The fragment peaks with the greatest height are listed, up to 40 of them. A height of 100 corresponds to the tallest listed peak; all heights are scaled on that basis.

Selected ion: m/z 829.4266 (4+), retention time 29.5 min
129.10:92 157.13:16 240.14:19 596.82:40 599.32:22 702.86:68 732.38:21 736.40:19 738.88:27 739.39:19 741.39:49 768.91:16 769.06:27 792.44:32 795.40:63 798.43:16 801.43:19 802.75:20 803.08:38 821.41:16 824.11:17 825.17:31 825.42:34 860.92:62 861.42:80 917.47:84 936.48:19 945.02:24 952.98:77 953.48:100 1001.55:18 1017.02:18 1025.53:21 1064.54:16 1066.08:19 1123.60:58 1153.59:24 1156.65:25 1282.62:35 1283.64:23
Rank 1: EDVVRPSLEQEKALMNAPDAENGFFRVPR 90%
Modifications: none
Elemental formula: C144H228N42O46S
Error: +7.8 ppm
Cleavages seen: 10 of 28
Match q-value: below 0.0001
Source protein: Aspartyl/glutamyl-tRNA(Asn/Gln) amidotransferase subunit C (gatC, A0A8S0XCF6)
Organism: Acididesulfobacillus acetoxydans
Order taken from the database: E1-R5, P6-E9, N16-A17, P18-D19, A20-R29
Identified fragments: 596.82 y10 2+, 702.86 y12 2+, 795.40 y14 2+, 860.92 y15 2+, 917.47 y16 2+, 952.98 y17 2+, 1017.02 y18 2+, 599.32 b5, 1025.53 b9, 1153.59 b10, 1282.62 b11, 741.39 b13 2+, 732.38 b13-H2O 2+, 825.17 parent-NH3 4+, 825.42 parent-NH3 4+ isotope, 861.42 y15 2+ isotope, 953.48 y17 2+ isotope

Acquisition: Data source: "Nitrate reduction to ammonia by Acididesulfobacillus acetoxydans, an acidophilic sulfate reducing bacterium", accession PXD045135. Species sampled: Acididesulfobacillus acetoxydans. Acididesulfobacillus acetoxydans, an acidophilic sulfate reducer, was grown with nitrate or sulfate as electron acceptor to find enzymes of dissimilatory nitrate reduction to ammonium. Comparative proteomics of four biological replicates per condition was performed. Sample details: strain: DSM 29876; material: cells; medium: anoxic basal medium with glycerol and yeast extract; time: mid-exponential phase; treatment: nitrate as electron acceptor (20 mM nitrate). Proteolysis was carried out with trypsin. The instrument was Orbitrap Exploris 480, and the fragmentation method was HCD.